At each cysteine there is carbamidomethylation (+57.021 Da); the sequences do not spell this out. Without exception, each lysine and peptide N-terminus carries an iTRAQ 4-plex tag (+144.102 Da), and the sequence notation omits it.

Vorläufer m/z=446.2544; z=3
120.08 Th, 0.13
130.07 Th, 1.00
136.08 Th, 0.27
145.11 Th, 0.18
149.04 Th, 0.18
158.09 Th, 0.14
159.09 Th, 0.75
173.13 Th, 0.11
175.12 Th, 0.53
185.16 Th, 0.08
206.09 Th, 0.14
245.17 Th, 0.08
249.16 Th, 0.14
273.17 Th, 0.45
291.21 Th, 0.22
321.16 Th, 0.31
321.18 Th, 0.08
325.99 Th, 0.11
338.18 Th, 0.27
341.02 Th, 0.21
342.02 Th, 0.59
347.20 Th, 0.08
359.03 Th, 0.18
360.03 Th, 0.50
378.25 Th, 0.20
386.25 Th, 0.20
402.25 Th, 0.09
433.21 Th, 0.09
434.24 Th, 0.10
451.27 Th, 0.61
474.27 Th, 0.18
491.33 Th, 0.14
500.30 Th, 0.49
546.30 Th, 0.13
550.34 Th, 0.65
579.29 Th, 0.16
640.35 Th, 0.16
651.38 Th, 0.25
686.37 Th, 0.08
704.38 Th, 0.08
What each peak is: 175.12: y1 +R | 338.18: y2 +Y | 451.27: y3 +L | 550.34: y4 +V | 651.38: y5 +T | 273.17: b1 +Q | 386.25: b2 +I | 500.30: b3 +N | 686.37: b4 +W | 158.09: y1-NH3 | 321.16: y2-NH3 | 434.24: y3-NH3 | 245.17: a1 | 136.08: immonium Y | 159.09: immonium W | 145.11: cleaved tag
ID: QINWTVLYR
Est. probability: 99%
Alternatives: none found
Formula: C60[13C]3H97N16[15N]O15
Matched intensity: 52%
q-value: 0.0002
Protein match: Large ribosomal subunit protein eL24 (Rpl24, Q8BP67)
Organism: Mus musculus
Precursor neutral mass: 1335.741 Da

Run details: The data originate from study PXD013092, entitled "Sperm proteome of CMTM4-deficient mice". The sample was prepared from Mus musculus. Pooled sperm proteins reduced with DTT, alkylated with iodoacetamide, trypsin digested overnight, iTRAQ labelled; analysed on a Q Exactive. The sample: material: sperm; itraq mix: Cmtm4 knockout and wild type. The proteins had been digested by trypsin. Data were collected on Q Exactive.